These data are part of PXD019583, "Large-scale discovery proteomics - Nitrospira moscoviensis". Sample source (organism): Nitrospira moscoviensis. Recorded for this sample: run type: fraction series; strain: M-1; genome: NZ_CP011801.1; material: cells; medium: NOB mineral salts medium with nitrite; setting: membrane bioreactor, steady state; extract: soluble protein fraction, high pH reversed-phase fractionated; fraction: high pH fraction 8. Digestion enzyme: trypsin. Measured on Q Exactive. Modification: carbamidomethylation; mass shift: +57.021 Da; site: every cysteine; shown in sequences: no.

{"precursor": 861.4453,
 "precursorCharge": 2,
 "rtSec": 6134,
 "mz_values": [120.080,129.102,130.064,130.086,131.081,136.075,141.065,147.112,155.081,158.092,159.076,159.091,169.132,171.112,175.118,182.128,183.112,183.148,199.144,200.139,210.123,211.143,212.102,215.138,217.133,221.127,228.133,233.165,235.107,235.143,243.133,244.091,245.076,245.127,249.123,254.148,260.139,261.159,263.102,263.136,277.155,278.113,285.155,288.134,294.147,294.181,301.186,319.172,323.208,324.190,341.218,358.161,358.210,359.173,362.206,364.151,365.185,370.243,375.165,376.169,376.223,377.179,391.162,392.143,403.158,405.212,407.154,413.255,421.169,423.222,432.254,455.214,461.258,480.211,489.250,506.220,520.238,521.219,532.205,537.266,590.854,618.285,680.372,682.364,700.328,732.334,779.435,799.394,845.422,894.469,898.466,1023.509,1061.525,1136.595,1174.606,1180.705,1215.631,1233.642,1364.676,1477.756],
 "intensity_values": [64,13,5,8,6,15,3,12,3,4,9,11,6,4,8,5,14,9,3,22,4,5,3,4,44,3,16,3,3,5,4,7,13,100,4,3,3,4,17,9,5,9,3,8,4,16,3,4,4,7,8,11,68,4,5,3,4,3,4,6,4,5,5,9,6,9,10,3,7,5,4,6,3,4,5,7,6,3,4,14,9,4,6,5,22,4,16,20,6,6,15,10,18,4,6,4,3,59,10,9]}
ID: PFLMPIEDVFTISGR
Confidence: 99%
Alternatives: none
Mods: none; Molecular formula: C80H124N18O22S; Calculated mass: 1720.8858 Da; Matched intensity: 49%; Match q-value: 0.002; Organism: Nitrospira moscoviensis; Observed mass: 1720.876 Da
Peak assignments:
Imm-F 120.080
y1-NH3 158.092
y1 175.118
int PI-CO 183.148
int PI 211.143
int TI 215.138
a2 217.133
int FT-CO 221.127
int FL-CO 233.165
int IE 243.133
int ED 245.076
b2 245.127
int FT 249.123
int FL 261.159
y3 319.172
int IED 358.161
b3 358.210
int FTI 362.206
y4 432.254
int PIED 455.214
a4 461.258
b4 489.250
y6 680.372
y7 779.435
y8 894.469
y9 1023.509
y10 1136.595
y11-H2O 1215.631
y11 1233.642
y12 1364.676
y13 1477.756